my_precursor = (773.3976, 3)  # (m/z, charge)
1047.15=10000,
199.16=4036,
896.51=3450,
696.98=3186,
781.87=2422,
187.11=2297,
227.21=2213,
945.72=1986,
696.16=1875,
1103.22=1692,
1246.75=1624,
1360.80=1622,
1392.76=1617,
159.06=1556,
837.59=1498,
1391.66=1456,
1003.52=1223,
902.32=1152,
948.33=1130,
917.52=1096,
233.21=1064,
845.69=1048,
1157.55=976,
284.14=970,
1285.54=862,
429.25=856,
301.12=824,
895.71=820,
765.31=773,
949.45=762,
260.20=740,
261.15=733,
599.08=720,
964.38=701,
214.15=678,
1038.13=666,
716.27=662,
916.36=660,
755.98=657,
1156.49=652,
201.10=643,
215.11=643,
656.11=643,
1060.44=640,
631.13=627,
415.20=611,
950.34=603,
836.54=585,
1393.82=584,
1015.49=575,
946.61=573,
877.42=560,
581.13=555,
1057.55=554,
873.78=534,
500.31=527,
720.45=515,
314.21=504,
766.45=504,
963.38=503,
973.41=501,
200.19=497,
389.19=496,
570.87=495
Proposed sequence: ILSDVTQGLPHAHSAC[+57.0215]LEELK
Reliability: 0.99
Close rivals: n/a
PTMs: carbamidomethylation on C16 | Elemental formula: C100H164N28O33S | Calculated mass: 2317.1736 Da | Mass error: -1.1 ppm | Explained intensity: 28% | Protein match: Vezatin (VEZT, Q9HBM0) | Protein positions: 373-393 | Organism: Homo sapiens | Order not fixed by the main ion series: G8-L9, P10-H11, A12-E18, L20-K21
Fragment annotation: a2 = 199.16; b2 = 227.21; y2 = 260.20; b3 = 314.21; y3 = 389.19; b4 = 429.25; y12²⁺ = 696.16; y14²⁺ = 781.87; y15²⁺ = 845.69; y16²⁺ = 895.71; y17²⁺ = 945.72; y20²⁺ = 1103.22; y10 = 1157.55; y12 = 1391.66

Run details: Organisms in this study: Homo sapiens and Human coronavirus OC43. The sample: strain: HEK293; material: cells. For digestion, trypsin was used. Spectra from Orbitrap Fusion Lumos, fragmentation method HCD. Fragment m/z values are accurate only to about 0.5.